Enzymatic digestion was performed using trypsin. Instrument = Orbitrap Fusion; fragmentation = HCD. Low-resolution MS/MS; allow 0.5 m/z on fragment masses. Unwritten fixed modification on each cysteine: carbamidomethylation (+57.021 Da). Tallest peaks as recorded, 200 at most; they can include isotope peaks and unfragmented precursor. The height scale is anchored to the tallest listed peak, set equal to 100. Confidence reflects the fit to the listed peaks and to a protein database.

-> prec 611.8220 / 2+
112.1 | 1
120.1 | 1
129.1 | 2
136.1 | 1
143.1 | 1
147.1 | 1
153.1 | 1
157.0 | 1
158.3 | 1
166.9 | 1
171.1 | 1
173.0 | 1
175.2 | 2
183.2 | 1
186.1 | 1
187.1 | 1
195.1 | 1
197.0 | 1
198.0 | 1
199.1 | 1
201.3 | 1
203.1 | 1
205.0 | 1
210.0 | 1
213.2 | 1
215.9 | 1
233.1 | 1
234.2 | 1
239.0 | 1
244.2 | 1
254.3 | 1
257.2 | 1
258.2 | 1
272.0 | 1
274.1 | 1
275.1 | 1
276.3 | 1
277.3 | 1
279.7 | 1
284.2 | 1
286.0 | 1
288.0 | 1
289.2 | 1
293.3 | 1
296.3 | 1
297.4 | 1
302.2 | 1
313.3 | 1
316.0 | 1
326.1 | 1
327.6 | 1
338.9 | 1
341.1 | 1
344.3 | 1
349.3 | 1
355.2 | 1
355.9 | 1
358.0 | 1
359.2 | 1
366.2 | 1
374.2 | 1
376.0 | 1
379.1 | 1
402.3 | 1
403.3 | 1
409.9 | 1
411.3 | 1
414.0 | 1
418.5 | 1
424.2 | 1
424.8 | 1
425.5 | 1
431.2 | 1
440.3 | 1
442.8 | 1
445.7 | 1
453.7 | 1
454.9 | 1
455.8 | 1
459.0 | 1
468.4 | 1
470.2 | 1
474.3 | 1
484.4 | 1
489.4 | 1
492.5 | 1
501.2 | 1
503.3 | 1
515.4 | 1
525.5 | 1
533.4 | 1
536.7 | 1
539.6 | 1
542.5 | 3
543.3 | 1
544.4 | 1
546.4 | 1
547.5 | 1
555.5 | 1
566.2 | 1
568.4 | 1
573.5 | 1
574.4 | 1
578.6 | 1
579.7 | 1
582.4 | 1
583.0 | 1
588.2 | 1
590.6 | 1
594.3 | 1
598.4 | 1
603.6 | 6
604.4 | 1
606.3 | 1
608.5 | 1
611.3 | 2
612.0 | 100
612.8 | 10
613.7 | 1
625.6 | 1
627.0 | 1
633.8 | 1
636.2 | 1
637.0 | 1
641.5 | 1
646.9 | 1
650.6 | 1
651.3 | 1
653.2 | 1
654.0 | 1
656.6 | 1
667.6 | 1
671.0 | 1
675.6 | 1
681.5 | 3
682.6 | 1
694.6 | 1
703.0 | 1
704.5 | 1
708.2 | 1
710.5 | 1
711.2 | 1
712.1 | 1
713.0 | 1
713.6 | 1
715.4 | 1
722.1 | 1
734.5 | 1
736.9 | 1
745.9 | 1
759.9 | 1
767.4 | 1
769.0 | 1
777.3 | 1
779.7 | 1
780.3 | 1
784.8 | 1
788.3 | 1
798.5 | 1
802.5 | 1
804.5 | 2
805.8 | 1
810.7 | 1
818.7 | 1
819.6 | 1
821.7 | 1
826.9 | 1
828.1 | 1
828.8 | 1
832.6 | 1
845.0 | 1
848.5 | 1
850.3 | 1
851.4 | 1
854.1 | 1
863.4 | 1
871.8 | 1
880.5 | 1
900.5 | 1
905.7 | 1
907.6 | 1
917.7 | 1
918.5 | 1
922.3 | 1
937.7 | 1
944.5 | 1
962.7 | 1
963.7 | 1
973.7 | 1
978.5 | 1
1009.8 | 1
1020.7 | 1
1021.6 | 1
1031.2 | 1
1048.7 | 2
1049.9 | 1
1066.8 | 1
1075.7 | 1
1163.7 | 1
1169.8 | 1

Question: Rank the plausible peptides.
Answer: RGVNDVYLMR
Reliability: 99%
Close rivals: none close

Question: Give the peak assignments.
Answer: y1 +R at 175.2, y4 +YLM at 582.4, y5 +V at 681.5, y9 at 1066.8, b3 +RGV at 313.3, b5 +ND at 542.5, b6 +V at 641.5, b7 +Y at 804.5, b8 +L at 917.7, b9 +M at 1048.7, y1-NH3 at 158.3, b3-NH3 at 296.3, b5 13C at 543.3, y5 13C at 682.6, b8 13C at 918.5, b9 13C at 1049.9

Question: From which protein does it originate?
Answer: 2-oxoglutarate dehydrogenase E1 component (sucA, Q8KTE5), residues 896 to 905; the same sequence is also encoded elsewhere (other genes: 2).

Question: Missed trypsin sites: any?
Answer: Count: 1. Location: after R1.